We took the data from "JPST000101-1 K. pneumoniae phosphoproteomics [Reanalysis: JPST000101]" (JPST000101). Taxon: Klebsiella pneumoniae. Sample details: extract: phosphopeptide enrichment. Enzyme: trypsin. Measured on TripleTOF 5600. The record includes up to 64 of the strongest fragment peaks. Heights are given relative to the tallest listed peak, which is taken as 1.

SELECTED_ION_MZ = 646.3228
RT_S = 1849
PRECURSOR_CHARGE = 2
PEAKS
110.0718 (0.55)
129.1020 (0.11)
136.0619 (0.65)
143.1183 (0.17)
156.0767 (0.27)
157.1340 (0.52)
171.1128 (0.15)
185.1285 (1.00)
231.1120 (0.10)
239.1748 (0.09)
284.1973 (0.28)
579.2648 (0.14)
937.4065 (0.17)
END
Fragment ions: {"579.2648": "y5", "937.4065": "y9", "185.1285": "b2 +IA", "284.1973": "b3 +V", "129.1020": "y1-H2O", "157.1340": "a2", "143.1183": "int. AV-CO", "171.1128": "int. AV"}
Leading candidate: IAVASDGVSSEEK 90%
Modifications: none | Theoretical neutral mass: 1290.6303 Da | Explained intensity: 60% | Backbone bonds with an ion: 4 of 12 | Measured neutral mass: 1290.631 Da | Order not fixed by the main ion series: I1-A2, S5-V8, S9-K13